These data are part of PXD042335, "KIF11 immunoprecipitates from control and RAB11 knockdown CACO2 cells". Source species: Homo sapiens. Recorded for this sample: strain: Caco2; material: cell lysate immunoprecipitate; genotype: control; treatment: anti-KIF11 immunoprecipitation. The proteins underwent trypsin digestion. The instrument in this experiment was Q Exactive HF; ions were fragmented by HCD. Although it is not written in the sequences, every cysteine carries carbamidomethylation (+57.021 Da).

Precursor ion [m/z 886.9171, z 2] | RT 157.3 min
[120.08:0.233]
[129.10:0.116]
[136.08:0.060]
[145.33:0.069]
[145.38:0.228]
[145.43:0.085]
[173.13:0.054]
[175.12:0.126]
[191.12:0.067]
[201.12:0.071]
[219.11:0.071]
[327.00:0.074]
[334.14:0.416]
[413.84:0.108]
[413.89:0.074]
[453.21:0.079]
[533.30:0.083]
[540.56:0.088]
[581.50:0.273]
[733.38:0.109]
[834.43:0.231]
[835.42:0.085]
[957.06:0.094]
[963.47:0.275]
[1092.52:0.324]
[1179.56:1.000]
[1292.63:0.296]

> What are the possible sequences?
AFDFLSEETEASLASR
Confidence in the match: 0.99

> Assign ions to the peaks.
1179.56: y11+
334.14: b3+
1092.52: y10+
1292.63: y12+
963.47: y9+
120.08: imm F
834.43: y8+
175.12: y1+
733.38: y7+
533.30: y5+
201.12: int(LS)
219.11: b2+
191.12: a2+
173.13: int(LS-CO)

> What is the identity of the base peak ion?
The peak at m/z 1179.56 is y11+: the last 11 residues (SEETEASLASR), charge 1+.